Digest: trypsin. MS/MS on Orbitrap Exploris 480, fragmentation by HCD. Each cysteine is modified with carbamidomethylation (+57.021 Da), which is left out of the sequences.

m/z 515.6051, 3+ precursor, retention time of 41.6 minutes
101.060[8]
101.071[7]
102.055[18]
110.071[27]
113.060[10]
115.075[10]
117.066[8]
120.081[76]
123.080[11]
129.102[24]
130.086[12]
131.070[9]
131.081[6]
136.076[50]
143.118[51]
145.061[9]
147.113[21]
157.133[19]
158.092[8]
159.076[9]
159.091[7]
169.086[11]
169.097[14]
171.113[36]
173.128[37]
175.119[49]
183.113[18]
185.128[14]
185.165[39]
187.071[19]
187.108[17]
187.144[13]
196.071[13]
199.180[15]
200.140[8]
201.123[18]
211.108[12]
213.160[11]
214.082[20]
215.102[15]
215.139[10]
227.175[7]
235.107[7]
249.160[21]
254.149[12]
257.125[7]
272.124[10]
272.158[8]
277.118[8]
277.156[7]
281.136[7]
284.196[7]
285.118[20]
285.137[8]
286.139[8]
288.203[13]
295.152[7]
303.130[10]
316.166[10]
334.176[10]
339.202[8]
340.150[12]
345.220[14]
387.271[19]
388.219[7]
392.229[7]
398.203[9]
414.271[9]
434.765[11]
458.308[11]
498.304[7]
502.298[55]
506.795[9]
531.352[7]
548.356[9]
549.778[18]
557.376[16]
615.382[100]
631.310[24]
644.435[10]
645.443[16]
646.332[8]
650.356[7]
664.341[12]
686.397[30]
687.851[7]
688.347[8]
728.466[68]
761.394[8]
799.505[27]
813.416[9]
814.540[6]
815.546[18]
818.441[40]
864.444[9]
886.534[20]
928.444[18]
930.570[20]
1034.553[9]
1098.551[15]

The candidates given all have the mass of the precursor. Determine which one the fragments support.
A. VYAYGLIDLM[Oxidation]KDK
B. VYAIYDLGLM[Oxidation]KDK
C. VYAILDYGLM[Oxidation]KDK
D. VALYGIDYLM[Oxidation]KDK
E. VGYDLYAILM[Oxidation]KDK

D, namely VALYGIDYLM[Oxidation]KDK. b and y ions matched to peaks: 3 for A, 5 for B, 5 for C, 10 for D and 2 for E.

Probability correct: 99%
Fragment annotation:
* 129.102 = y1-H2O
* 130.086 = y1-NH3
* 136.076 = immonium Y
* 143.118 = a2
* 147.113 = y1
* 171.113 = b2
* 187.108 = y3-NH3²⁺
* 284.196 = b3
* 398.203 = y6-H2O²⁺
* 549.778 = y9²⁺
* 631.310 = y10²⁺
* 650.356 = y5
* 687.851 = y11²⁺
* 688.347 = y11²⁺+i
* 813.416 = y6
* 864.444 = y7-CH4SO
* 928.444 = y7
* 1034.553 = y9-CH4SO
* 1098.551 = y9